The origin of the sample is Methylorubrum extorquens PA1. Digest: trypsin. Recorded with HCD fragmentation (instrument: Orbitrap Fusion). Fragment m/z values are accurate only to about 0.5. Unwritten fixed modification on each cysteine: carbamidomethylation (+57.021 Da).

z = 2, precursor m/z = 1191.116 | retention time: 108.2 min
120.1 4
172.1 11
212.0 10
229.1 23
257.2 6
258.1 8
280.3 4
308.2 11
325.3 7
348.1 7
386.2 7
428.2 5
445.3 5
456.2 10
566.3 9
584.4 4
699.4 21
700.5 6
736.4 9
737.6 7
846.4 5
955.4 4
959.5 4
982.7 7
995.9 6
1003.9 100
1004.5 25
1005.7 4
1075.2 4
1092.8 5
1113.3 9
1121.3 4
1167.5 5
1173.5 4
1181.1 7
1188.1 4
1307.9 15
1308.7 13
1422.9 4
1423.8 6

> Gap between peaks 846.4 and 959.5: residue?
Delta = 113.1; match: leucine or isoleucine (L/I) (residue mass 113.1).

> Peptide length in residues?
It has 21 residues.

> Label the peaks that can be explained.
y4	566.3
y6	736.4
y8	982.7
y11	1307.9
y12	1422.9
y16(2+)	955.4
y17(2+)	1003.9
b2	172.1
b3	229.1
b8	846.4
b9	959.5
y2-H2O	257.2
y2-NH3	258.1
y3-NH3	386.2
b3-NH3	212.0
b5-NH3	456.2
a4	348.1
a5	445.3
immonium F	120.1
y11 13C	1308.7

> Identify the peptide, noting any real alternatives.
NGGFPPLYIDPIDFVGLYQQK
Chance of being right: 99%

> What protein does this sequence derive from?
Protein-export protein SecB (secB, A0A1S1P824), residues 131 to 151.

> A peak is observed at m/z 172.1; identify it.
The signal at m/z 172.1 is annotated b2: the first 2 residues (NG), charge 1+.

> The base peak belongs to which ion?
m/z 1003.9 is labelled y17(2+), which refers to the last 17 residues (PPLYIDPIDFVGLYQQK), charge 2+.

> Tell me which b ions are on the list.
b2, b3, b8 and b9.